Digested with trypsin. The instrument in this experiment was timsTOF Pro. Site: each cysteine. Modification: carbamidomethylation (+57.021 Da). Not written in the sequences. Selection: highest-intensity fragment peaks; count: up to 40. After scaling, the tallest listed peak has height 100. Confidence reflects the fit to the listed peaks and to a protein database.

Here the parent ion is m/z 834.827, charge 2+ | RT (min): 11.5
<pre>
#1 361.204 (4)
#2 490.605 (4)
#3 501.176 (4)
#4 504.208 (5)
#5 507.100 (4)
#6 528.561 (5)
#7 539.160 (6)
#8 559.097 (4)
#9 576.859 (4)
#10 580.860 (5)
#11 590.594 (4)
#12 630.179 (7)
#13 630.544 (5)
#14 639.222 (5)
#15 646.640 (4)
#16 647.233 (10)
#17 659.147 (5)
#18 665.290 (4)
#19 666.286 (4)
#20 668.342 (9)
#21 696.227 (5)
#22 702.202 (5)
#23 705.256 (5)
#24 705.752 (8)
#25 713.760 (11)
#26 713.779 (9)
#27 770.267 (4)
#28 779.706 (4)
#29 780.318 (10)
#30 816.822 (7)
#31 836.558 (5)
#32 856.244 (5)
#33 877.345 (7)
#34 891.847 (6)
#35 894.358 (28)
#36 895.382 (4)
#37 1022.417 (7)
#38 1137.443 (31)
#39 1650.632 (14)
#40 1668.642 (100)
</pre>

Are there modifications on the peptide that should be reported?
Negative.

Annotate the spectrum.
361.204 [y3], 665.290 [y6], 780.318 [y7], 894.358 [y8], 1022.417 [y9], 1137.443 [y10], 713.760 [y12^2], 647.233 [b5], 504.208 [y4-17], 1668.642 [precursor]

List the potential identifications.
IECEDQNDGSCDVK
P(correct): 99%

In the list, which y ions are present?
y3, y6, y7, y8, y9, y10 and y12.

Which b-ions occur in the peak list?
b5.